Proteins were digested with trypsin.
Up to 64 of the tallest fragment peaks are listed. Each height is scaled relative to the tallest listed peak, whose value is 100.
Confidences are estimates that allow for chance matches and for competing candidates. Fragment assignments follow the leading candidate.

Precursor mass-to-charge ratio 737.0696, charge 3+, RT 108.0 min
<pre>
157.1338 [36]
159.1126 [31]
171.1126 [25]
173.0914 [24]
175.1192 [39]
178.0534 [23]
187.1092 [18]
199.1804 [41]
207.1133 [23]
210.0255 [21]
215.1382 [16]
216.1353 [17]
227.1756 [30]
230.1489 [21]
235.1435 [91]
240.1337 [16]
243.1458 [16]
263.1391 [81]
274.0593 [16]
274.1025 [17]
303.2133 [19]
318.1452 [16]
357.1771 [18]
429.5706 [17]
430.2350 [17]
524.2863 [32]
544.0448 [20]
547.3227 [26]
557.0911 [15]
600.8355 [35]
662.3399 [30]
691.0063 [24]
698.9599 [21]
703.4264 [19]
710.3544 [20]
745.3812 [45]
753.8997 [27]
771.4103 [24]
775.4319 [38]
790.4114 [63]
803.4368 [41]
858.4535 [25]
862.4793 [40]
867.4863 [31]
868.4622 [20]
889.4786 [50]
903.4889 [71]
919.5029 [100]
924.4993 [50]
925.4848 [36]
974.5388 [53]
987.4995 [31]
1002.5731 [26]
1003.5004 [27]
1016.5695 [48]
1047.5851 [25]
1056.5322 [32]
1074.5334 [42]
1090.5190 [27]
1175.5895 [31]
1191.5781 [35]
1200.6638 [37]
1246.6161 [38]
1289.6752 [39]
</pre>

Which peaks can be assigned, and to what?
{"175.1192": "y1 +R", "524.2863": "y4 +YVS", "862.4793": "y7 +PQI", "919.5029": "y8 +G", "1047.5851": "y9 +K", "753.8997": "y13^2", "803.4368": "y14^2 +V", "867.4863": "y15^2 +K", "924.4993": "y16^2 +N", "263.1391": "b2 +VY", "703.4264": "b6", "974.5388": "b17^2", "745.3812": "y13-NH3^2", "235.1435": "a2", "357.1771": "internal VEQ"}

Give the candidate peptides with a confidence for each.
1. VYVNKVEQTTKGPQIYVSR (0.99)
Likely co-fragmented peptide: AISDALQIDSATIR, charge 2, m/z 737.40; its peaks: y5 547.3227, y7 775.4319, y8 903.4889, y9 1016.5695, y12 1289.6752